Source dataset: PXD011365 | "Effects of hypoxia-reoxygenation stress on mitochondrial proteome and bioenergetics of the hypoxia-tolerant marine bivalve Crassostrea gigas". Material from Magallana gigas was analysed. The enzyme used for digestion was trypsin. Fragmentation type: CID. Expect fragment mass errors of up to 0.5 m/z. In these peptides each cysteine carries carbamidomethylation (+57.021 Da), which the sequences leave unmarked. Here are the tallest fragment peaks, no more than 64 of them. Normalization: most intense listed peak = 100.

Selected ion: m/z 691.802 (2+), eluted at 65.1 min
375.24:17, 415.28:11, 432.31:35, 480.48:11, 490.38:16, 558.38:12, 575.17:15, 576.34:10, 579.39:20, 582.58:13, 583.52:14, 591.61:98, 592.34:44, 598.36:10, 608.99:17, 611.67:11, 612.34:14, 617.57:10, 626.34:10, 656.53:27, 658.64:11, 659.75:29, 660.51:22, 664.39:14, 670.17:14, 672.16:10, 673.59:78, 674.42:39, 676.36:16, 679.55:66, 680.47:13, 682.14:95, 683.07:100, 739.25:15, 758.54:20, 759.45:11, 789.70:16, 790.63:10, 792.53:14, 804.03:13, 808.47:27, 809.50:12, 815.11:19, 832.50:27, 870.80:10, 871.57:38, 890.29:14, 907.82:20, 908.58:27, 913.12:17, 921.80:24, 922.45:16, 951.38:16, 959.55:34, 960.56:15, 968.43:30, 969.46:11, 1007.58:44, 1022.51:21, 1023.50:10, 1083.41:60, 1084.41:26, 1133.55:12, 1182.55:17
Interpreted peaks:
m/z 375.24: y3 +SIR
m/z 432.31: y4 +G
m/z 579.39: y5 +F
m/z 808.47: y7 +DN
m/z 968.43: y8 +C
m/z 1083.41: y9 +D
m/z 1182.55: y10 +V
m/z 656.53: y11(2+) +E
m/z 575.17: b5
m/z 951.38: b8 +DNF
m/z 676.36: y6-NH3
m/z 415.28: b4 or y4-NH3
m/z 683.07: prec-H2O(2+)
m/z 809.50: y7+i
m/z 969.46: y8+i
m/z 1084.41: y9+i
ID: AEVDCDNFGSIR [0.99]
Formula: C56H87N17O22S | Theoretical neutral mass: 1381.5932 Da | Bond coverage: 8 of 11 | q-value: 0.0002 | Measured neutral mass: 1381.589 Da